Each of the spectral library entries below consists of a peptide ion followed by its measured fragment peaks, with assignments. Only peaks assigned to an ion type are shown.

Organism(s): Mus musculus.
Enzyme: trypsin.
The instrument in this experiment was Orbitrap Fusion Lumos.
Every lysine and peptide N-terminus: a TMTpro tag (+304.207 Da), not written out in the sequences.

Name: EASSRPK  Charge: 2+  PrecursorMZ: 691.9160
```
305.213; 466 <tag ion>
406.261; 154 <a1>
418.232; 148 <b5(2+)>
434.255; 442 <b1>
451.318; 769 <y1>
475.290; 330 <y6(2+)>
505.292; 202 <b2>
548.371; 999 <y2>
682.908; 289 <p-H2O(2+)>
791.510; 139 <y4>
818.432; 201 <b5-NH3>
835.458; 423 <b5>
878.534; 131 <y5>
949.572; 816 <y6>
```
Confidence in the match: very strong, 98%